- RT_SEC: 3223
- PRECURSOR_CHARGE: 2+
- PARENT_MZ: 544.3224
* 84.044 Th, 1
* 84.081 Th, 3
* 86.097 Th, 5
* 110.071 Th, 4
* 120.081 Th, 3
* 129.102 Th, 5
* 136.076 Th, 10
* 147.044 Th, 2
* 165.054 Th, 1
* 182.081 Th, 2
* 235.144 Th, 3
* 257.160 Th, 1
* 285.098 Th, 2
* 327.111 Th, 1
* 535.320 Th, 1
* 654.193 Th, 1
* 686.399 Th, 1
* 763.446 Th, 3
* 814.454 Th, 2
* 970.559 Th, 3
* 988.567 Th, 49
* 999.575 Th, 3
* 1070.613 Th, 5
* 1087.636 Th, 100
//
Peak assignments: y6 (763.446) | b6 (686.399) | b7 (814.454) | b8 (970.559) | y2-NH3 (257.160) | y8-NH3 (999.575) | prec-H2O 2+ (535.320) | prec (1087.636) | imm Q-NH3 (84.044) | imm L/I (86.097) | imm F (120.081)
Plausible peptides: {"APRTIFQRV": "90%"}
Modified residues: none
Elemental formula: C49H82N16O12
Calculated monoisotopic mass: 1086.6298 Da
Bonds covered: 4 of 8
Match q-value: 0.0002

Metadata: Taxonomy: Homo sapiens. Sample details: extract: MHC class I immunoprecipitated peptides. Prep note: protease digestion skipped. Run on orbitrap.